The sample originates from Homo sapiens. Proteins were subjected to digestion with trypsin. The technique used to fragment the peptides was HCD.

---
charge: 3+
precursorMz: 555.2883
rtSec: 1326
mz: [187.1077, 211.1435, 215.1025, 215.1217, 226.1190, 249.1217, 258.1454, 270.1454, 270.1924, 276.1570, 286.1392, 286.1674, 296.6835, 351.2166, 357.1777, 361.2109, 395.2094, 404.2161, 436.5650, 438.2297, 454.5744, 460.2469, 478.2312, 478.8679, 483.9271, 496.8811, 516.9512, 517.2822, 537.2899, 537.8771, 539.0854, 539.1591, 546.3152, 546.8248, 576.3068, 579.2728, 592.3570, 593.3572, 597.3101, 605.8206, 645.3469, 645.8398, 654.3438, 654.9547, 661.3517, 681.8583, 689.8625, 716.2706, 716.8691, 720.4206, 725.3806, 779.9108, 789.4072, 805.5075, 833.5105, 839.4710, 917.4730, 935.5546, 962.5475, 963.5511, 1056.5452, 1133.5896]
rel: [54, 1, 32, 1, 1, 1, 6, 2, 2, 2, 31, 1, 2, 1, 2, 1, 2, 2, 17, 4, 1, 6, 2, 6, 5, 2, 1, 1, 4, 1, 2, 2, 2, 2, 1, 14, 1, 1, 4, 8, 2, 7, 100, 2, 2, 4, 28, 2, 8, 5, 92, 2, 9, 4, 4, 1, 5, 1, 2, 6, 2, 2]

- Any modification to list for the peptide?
  No, nothing to report.

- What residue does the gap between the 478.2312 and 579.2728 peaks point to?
  Delta = 101.0416; match: threonine (T) (residue mass 101.0477).

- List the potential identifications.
  DVAAPHRQPLTSSER (0.99)

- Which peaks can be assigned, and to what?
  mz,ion
654.3438,y11++
725.3806,y13++
187.1077,a2
215.1025,b2
286.1392,b3
689.8625,y12++
579.2728,y5
789.4072,y7
605.8206,y10++
716.8691,y13-NH3++
645.8398,y11-NH3++
258.1454,a3
460.2469,y12+++
917.4730,y8
483.9271,y13+++
537.2899,y9++
438.2297,b8++
597.3101,y10-NH3++
478.2312,y4
357.1777,b4
1056.5452,y9-NH3
395.2094,y7++
645.3469,y11-H2O++
226.1190,int. QP
211.1435,int. PL